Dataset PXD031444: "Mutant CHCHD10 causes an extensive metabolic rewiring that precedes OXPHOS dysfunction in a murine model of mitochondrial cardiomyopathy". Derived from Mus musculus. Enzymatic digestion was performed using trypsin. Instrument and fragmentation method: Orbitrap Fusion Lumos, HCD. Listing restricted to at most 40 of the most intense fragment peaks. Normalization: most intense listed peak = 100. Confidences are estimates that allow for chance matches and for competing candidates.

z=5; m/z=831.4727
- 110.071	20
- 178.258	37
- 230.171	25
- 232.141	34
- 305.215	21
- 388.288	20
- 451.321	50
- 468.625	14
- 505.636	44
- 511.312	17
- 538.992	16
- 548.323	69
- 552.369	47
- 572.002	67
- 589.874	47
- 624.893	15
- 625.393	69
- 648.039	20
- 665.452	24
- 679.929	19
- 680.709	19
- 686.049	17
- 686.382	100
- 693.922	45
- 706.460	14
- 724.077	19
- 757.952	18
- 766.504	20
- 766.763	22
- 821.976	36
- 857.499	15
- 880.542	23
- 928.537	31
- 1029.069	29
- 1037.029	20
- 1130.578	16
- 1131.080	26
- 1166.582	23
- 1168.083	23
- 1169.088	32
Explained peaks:
ion	m/z
imm H	110.071
cleaved tag	305.215
y1	451.321
b8^3	505.636
b9^3	548.323
y2	552.369
b10^3	572.002
b5^2	589.874
b6^2	625.393
b12^3	648.039
y3	665.452
b13^3	686.382
b7^2	693.922
y7^2	706.460
b14^3	724.077
b8^2	757.952
y4	766.504
b15^3	766.763
b9^2	821.976
b10^2	857.499
y5	880.542
y11^2	928.537
b13^2	1029.069
First choice: [TMTpro]-K[TMTpro]ALQEAHQQALDDLQAEEDK[TMTpro]VNTLTK[TMTpro]
Assignment confidence: 0.99
Modified residues: a TMTpro tag on the N-terminus, a TMTpro tag on K1, a TMTpro tag on K20 and a TMTpro tag on K26; Molecular formula: C156[13C]28H306N40[15N]8O58; Monoisotopic mass: 4152.3173 Da; Error: +2.4 ppm; Matched intensity: 70%; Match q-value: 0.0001; Neutral mass: 4152.327 Da; Order not fixed by the main ion series: K1-E5, L11-D12, A16-D19, K20-V21